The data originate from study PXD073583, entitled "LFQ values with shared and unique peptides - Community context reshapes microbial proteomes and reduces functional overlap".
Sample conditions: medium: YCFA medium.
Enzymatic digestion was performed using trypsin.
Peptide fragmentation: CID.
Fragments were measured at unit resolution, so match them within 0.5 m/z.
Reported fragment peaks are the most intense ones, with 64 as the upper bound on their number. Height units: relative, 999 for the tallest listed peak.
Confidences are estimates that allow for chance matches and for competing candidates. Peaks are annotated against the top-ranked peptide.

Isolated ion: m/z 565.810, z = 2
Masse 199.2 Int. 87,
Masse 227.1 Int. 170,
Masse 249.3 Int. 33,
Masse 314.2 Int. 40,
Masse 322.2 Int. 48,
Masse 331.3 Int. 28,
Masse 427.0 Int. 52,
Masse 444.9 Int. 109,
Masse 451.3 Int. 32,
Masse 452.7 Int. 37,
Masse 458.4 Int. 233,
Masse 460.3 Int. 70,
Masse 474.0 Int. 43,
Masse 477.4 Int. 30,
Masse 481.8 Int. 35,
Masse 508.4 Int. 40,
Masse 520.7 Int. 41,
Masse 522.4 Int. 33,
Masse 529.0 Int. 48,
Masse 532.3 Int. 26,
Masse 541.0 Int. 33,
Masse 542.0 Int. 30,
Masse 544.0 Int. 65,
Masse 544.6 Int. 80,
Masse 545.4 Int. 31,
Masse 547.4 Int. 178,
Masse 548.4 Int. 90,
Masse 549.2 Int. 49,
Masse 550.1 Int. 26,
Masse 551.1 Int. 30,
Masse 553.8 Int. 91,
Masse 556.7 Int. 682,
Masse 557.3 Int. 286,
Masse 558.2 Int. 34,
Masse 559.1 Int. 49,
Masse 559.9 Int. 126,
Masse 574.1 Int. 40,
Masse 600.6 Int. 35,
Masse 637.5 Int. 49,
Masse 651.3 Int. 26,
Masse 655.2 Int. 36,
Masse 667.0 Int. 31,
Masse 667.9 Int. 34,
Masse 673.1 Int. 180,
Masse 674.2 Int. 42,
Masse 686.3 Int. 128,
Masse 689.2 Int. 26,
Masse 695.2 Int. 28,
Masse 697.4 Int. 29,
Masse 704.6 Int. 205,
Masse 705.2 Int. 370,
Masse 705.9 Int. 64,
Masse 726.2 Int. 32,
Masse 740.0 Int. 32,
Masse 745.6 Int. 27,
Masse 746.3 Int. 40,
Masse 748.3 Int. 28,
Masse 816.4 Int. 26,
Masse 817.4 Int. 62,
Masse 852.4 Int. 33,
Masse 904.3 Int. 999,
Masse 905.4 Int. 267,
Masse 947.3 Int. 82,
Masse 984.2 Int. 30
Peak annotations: 458.4 = y4; 557.3 = y5; 686.3 = y6; 817.4 = y7; 904.3 = y8; 452.7 = y8(2+); 227.1 = b2; 314.2 = b3; 199.2 = a2; 556.7 = precursor-H2O(2+); 558.2 = y5 13C; 905.4 = y8 13C
Peptide call: IISMEVPVDK
Certainty: 0.99
Mods: none
Theoretical neutral mass: 1129.6053 Da
Share of listed intensity explained: 50%
Bond coverage: 5 of 9
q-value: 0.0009
Protein match: Polyribonucleotide nucleotidyltransferase (pnp, A0A1M6CEG3)
Location: 558-567
Organism: Butyrivibrio fibrisolvens
Order not shown by the fragments: P7-K10